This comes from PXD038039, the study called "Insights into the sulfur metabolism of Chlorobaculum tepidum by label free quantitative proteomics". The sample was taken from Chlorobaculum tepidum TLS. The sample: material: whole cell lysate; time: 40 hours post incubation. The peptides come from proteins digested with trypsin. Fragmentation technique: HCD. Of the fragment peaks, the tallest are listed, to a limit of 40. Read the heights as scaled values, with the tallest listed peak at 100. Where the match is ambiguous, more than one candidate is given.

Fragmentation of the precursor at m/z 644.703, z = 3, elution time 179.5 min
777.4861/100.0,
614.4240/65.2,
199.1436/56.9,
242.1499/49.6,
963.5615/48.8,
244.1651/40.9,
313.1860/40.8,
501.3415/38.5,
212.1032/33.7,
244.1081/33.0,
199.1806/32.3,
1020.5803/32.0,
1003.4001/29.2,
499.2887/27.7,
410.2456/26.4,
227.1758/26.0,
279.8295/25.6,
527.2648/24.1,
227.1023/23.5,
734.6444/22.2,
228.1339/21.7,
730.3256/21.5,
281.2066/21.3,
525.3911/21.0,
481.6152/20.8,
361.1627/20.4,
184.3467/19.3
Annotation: 501.3415 = y4; 614.4240 = y5 +L; 777.4861 = y6 +Y; 963.5615 = y7 +W; 1020.5803 = y8 +G; 199.1436 = b2 +VV; 313.1860 = b3 +N; 199.1806 = int(LL-CO); 227.1758 = int(LL); 228.1339 = int(NL); 242.1499 = int(LQ); 244.1081 = int(GW)
Top hit: VVNLSLANTGWYLLQLK (90%)
Formula: C91H146N22O24
Backbone bonds with an ion: 7 of 16
Protein: DUF2723 domain-containing protein (CT2009, Q8KAY9)
Residues: 559-575
Protein's organism: Chlorobaculum tepidum
Stretches of unproven order: L4-T9, L14-K17